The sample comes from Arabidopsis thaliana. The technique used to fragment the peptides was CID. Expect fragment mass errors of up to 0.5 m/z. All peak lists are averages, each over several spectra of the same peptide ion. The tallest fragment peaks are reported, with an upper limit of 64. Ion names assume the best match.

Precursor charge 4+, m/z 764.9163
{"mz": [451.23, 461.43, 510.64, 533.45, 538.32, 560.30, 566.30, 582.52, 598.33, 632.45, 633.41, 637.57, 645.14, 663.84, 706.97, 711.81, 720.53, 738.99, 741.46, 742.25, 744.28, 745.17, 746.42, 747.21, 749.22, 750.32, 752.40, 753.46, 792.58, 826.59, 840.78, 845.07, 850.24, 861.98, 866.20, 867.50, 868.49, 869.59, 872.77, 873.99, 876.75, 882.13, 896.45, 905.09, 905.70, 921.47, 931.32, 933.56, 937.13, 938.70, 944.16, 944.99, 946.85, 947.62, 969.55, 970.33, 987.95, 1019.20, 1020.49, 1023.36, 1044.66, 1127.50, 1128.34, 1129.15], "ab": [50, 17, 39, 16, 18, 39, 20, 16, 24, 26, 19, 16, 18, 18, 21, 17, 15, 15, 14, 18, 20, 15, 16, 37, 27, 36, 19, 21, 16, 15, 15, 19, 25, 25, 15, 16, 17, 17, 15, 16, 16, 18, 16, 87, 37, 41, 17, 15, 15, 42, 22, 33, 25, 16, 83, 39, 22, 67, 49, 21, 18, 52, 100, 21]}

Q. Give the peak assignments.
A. 451.23 y1 +K(itraq8), 566.30 y2 +D, 969.55 y5 +QFQ, 876.75 y12++, 905.09 y13++ +G, 1019.20 y15++ +VE, 632.45 b3 +(itraq8)-EVV, 921.47 b5 +C(cam)E, 1020.49 b6 +V, 882.13 b13++, 938.70 b14++ +L, 987.95 b15++ +V, 1044.66 b16++ +I

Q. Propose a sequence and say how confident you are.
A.
* (itraq8)-EVVC(cam)EVVEGDITQLVIQFQDK(itraq8) - 0.99

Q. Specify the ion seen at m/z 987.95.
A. That peak, m/z 987.95, is b15++: the first 15 residues (EVVCEVVEGDITQLV), charge 2+.

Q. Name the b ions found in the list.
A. b3, b5, b6, b13, b14, b15 and b16.

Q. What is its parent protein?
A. Protein TOC75-3, chloroplastic (TOC75-3, Q9STE8), residues 356 to 376.

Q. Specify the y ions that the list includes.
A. y1, y2, y5, y12, y13 and y15.